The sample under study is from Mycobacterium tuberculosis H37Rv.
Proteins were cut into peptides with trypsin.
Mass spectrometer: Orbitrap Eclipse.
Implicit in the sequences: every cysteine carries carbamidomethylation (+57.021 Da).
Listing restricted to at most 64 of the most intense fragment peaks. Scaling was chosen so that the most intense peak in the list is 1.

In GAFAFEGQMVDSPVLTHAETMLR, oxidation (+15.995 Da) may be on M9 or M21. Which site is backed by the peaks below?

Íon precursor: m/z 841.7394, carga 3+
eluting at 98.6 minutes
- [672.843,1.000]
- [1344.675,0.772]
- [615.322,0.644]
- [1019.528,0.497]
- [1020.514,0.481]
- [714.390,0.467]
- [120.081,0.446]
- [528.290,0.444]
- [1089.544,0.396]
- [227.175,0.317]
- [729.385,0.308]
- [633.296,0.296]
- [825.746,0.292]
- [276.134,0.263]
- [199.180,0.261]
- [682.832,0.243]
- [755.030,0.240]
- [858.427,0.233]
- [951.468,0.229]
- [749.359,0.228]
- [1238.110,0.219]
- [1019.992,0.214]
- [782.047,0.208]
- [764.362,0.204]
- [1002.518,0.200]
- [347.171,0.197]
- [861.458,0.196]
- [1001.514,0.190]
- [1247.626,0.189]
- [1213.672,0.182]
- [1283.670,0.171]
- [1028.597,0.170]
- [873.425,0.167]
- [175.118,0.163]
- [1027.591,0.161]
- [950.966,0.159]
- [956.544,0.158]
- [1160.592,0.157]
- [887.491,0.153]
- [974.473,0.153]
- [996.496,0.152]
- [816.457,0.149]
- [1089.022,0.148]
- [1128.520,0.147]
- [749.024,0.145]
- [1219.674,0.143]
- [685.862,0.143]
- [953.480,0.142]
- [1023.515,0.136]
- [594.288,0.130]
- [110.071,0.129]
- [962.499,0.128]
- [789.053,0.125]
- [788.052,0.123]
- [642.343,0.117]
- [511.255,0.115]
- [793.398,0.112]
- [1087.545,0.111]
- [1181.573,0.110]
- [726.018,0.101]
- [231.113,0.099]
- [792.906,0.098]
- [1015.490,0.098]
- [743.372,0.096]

Checked against y(7) at 873.425, y(8) at 974.473 and y(11) at 1283.670: M21 fits, no fit for M9. The site is M21, that is, GAFAFEGQMVDSPVLTHAETM(+15.99)LR.

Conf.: confident
Peak annotations:
110.071 immonium H
120.081 immonium F
175.118 y(1)
276.134 b(3)
347.171 b(4)
642.343 y(11)++
685.862 y(12)++
743.372 y(13)++
792.906 y(14)++
858.427 y(15)++
873.425 y(7)
950.966 y(17)++
951.468 y(17)++ 13C
974.473 y(8)
1015.490 y(18)++
1089.022 y(19)++
1219.674 y(11)-CH4SO
1283.670 y(11)
Probably mixed in: LLLPSASDAESALLQR [z=2] - b(2) 227.175, y(7) 816.457, y(8) 887.491, y(9) 1002.518, y(11) 1160.592, y(12) 1247.626, y(13) 1344.675